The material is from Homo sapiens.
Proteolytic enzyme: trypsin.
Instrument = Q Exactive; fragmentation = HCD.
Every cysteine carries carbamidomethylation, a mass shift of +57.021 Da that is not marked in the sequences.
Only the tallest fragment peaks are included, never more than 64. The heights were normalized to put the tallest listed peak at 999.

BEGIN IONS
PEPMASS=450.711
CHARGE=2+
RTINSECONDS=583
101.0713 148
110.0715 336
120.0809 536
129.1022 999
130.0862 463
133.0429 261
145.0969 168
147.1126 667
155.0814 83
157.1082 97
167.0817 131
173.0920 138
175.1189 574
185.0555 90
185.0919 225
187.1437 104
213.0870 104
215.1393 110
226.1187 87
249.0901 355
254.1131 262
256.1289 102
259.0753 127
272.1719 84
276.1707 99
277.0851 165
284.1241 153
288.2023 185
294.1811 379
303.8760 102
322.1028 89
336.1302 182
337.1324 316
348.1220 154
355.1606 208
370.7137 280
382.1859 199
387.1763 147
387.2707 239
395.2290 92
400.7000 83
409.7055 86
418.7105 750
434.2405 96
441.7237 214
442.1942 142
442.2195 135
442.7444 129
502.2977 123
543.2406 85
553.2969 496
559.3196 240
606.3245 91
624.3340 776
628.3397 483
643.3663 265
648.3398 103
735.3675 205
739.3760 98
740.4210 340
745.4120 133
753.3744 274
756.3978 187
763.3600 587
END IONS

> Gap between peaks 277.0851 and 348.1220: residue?
The peaks are 71.0369 apart, matching alanine (A) with residue mass 71.0371.

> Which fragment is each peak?
147.1126 -> y1; 294.1811 -> y2; 395.2290 -> y3; 553.2969 -> y5; 624.3340 -> y6; 753.3744 -> y7; 277.0851 -> b2; 348.1220 -> b3; 129.1022 -> y1-H2O; 130.0862 -> y1-NH3; 276.1707 -> y2-H2O; 434.2405 -> y4-H2O; 606.3245 -> y6-H2O; 735.3675 -> y7-H2O; 213.0870 -> b2-CH4SO; 259.0753 -> b2-H2O; 284.1241 -> b3-CH4SO; 543.2406 -> b6-CH4SO; 249.0901 -> a2; 418.7105 -> prec-CH4SO 2+; 442.1942 -> prec-NH3 2+; 120.0809 -> imm(F)

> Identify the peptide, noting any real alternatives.
  M[+15.9949]EATGTFK, 0.99

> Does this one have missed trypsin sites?
No, none.

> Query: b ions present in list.
b2 and b3.

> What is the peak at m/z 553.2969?
m/z 553.2969 is y5: the last 5 residues (TGTFK), charge 1+.